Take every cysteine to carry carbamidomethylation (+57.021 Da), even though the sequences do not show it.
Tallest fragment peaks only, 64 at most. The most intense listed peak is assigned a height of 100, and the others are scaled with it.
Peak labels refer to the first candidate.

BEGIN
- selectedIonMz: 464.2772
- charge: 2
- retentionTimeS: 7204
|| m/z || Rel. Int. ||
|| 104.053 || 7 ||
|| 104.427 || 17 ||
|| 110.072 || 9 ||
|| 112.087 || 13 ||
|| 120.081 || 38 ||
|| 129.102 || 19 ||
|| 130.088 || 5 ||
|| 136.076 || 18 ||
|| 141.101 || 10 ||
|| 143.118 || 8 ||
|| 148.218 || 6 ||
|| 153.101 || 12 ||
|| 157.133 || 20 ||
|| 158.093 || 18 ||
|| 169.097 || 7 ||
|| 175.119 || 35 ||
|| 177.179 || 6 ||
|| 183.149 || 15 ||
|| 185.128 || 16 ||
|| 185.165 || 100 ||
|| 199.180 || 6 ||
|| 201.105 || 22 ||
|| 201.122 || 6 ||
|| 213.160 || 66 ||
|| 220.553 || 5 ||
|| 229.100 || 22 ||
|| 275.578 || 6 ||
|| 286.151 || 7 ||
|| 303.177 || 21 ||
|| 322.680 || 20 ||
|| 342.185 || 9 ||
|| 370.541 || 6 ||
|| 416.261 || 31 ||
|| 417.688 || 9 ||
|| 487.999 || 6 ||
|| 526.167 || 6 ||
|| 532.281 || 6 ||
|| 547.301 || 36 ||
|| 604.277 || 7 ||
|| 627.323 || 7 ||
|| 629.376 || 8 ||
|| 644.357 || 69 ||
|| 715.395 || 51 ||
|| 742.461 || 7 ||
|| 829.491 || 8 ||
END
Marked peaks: 185.165 is a2, 644.357 is y6, 213.160 is b2, 715.395 is y7, 547.301 is y5, 175.119 is y1, 416.261 is y4, 229.100 is PM internal, 201.105 is PM-CO internal, 303.177 is y3, 322.680 is y6^2, 157.133 is LA-CO internal, 158.093 is y1-NH3, 185.128 is LA internal, 112.087 is immonium R-NH3, 141.101 is AP-CO internal, 342.185 is PML internal, 286.151 is y3-NH3, 169.097 is AP internal, 627.323 is y6-NH3, 104.053 is immonium M
What it could be:
  VLAPMLAGR [99%]
PTMs: none | Elemental formula: C41H74N12O10S | Precursor mass error: +2.9 ppm | Intensity explained: 71% | Bond coverage: 6 of 8 | Protein: Ribosomal protein L11 methyltransferase (prmA, Q7WF92) | Protein positions: 252-260 | Species: Bordetella bronchiseptica | Neutral mass: 926.540 Da | Residues the ladder does not order: V1-L2, A7-G8

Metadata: Sample organism: Bordetella bronchiseptica. Sample details: material: cells; medium: Stainer-Scholte medium. Proteolysis was carried out with trypsin. Tandem mass spectra were obtained on Q Exactive.